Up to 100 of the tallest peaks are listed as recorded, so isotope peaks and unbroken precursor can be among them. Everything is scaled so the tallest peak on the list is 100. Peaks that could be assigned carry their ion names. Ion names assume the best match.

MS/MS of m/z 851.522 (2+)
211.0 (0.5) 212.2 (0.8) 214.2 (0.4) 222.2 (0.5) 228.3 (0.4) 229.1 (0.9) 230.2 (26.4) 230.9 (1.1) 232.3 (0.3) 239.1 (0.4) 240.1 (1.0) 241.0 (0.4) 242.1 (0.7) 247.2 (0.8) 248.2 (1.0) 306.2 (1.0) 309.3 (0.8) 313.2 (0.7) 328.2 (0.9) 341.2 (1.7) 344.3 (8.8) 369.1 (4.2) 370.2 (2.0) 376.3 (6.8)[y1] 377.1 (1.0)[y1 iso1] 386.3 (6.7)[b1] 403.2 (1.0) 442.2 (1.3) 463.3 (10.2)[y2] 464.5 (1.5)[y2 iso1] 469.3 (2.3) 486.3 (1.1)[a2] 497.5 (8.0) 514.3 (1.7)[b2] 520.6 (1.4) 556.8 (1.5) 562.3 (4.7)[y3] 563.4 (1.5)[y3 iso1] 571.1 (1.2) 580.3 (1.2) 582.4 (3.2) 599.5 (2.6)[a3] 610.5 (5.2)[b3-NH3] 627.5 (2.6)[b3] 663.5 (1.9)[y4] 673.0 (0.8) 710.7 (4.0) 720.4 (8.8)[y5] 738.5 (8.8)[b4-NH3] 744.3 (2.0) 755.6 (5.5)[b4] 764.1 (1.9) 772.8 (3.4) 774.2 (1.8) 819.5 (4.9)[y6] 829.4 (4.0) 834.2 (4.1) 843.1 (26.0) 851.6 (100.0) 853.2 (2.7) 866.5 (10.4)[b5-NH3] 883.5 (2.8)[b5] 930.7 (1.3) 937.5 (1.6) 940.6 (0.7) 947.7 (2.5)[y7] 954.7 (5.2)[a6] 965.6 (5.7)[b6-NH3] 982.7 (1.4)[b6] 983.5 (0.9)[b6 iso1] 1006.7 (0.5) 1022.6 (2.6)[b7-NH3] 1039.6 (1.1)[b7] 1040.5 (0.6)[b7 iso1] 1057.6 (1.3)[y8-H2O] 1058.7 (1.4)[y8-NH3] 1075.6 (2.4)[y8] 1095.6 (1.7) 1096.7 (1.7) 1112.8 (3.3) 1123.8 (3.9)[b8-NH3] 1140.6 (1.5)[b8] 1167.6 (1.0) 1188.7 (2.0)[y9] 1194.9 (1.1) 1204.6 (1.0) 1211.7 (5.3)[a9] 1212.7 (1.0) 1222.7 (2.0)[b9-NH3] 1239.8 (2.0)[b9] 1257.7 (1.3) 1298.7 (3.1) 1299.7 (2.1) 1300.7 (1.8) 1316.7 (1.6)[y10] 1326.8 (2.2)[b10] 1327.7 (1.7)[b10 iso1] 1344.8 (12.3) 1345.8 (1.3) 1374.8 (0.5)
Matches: {"(+229.16)-RQLQQVGTVSK(+229.16)": 0.99}
Mods: a TMT 6/10/11-plex tag on the N-terminus and a TMT 6/10/11-plex tag on K11
Calculated monoisotopic mass: 1701.0303 Da
Intensity explained: 34%
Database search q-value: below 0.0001
Protein: Mitochondrial amidoxime reducing component 2 (Mtarc2, Q922Q1)
Measured neutral mass: 1701.029 Da
Residues whose order the peaks leave open: none

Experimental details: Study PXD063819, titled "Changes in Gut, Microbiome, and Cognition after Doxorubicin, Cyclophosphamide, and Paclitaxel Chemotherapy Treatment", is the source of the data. Organism(s): Mus musculus. Digestion protease: trypsin. MS instrument: Orbitrap Eclipse. Fragment m/z values are accurate only to about 0.5.